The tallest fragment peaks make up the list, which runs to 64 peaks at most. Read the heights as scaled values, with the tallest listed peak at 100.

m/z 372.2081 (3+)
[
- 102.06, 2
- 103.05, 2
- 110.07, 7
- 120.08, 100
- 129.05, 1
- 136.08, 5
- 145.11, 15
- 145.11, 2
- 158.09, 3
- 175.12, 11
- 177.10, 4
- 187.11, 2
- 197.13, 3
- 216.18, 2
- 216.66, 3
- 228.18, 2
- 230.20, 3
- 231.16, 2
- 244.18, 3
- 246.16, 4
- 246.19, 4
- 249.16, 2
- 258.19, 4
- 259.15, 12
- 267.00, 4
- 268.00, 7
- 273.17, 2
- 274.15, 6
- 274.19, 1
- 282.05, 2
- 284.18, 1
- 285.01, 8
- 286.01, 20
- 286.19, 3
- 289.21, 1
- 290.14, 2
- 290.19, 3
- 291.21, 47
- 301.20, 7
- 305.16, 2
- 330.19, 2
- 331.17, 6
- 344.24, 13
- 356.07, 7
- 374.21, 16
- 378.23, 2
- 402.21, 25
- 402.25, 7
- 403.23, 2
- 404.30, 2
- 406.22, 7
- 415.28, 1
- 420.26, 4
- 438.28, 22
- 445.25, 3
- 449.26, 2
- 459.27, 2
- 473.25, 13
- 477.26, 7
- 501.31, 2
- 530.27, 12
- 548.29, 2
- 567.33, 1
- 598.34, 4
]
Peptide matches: {"(itraq4)-EGAAGFFK(itraq4)": "99%"}
Elemental formula: C47[13C]6H79N11[15N]2O13
Mass error: -3.4 ppm
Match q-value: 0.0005
Precursor neutral mass: 1113.602 Da
Order taken from the database: none
Assigned peaks:
120.08 imm. F
291.21 y(1)
402.21 b(3)
438.28 y(2)
374.21 a(3)
145.11 tag ion
473.25 b(4)
530.27 b(5)
331.17 b(2)
274.15 b(1)
246.16 a(1)
445.25 a(4)
102.06 imm. E
274.19 y(1)-NH3

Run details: Sample species: Mus musculus. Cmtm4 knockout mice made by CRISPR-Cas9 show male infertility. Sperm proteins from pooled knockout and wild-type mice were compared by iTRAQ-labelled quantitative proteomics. Conditions of this sample: material: sperm; itraq mix: Cmtm4 knockout and wild type. The proteins underwent trypsin digestion. The mass spectrometer used for acquisition was Q Exactive.